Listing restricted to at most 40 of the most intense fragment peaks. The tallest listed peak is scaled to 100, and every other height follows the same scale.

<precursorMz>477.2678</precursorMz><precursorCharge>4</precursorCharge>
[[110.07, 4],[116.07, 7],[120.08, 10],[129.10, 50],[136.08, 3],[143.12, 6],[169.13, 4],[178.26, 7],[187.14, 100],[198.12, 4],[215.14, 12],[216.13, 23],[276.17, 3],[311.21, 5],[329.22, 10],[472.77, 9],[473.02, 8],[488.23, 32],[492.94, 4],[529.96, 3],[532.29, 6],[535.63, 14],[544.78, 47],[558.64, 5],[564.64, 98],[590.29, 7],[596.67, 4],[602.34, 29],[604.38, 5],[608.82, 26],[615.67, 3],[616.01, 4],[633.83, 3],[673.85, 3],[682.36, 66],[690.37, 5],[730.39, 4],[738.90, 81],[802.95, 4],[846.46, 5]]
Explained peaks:
187.14: a2
564.64: y16(3+)
738.90: y14(2+)
682.36: y13(2+)
544.78: y11(2+)
488.23: y10(2+)
602.34: y17(3+)
608.82: y12(2+)
216.13: int SK
535.63: y15(3+)
215.14: b2
120.08: imm(F)
329.22: int LSK
472.77: precursor-18(4+)
473.02: precursor-17(4+)
590.29: y6
116.07: y1
311.21: b8(3+)
846.46: y16(2+)
198.12: int SK-18
802.95: y15(2+)
730.39: y14-17(2+)
492.94: y14(3+)
276.17: int FK
673.85: y13-17(2+)
Peptide: TLSKIFKLGGRDSRSGSP [confident, 99%]
Precursor error: -0.6 ppm; Share of listed intensity explained: 85%; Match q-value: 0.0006; From protein: Myelin basic protein (MBP, P02686); Protein positions: 283-300; Taxon: Homo sapiens; Precursor neutral mass: 1905.042 Da; Residues whose order the peaks leave open: G9-D12, S13-S17

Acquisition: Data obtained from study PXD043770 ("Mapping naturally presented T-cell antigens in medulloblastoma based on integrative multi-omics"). Organism(s): Homo sapiens. Recorded for this sample: material: brain tumor tissue; clinical group: medulloblastoma; extract: HLA class II immunoprecipitation (Tü39 and L243). Protease digestion: not performed. Spectra from Orbitrap Fusion Lumos, fragmentation method HCD.